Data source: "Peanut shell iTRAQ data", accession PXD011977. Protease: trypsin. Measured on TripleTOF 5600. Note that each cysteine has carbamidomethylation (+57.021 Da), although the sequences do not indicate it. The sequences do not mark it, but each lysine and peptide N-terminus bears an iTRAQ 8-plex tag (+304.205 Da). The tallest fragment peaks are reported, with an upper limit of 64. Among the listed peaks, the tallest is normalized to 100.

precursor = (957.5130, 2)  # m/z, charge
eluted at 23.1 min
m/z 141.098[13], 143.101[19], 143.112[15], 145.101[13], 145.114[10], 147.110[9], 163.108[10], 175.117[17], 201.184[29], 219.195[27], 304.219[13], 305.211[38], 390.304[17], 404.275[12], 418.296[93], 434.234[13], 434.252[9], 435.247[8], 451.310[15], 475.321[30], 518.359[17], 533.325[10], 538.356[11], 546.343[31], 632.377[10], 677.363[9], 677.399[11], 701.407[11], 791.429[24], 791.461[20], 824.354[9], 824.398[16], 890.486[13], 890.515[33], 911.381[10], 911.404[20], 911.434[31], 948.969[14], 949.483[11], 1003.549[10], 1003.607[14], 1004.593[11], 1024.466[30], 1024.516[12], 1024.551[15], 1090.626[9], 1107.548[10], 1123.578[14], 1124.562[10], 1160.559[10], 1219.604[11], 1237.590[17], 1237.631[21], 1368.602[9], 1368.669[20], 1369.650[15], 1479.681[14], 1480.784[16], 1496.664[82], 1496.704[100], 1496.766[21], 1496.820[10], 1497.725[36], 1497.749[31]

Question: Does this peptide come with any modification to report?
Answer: None.

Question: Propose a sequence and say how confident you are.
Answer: IGAMNVISSSSESATR
Confidence in the match: very high

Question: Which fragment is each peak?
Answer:
175.117	y1
305.211	tag ion
390.304	a1
418.296	b1
434.234	y4
475.321	b2
518.359	a3
677.399	b4
791.429	b5
890.515	b6
911.404	y9
948.969	precursor-NH3^2+
1003.607	b7
1090.626	b8
1123.578	y11
1219.604	y12-H2O
1237.590	y12
1368.669	y13
1479.681	y15-NH3
1480.784	b12
1496.704	y15

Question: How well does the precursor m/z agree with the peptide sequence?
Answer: The expected m/z is 957.4988, making the error +14.8 ppm.

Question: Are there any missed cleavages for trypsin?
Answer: The peptide contains none.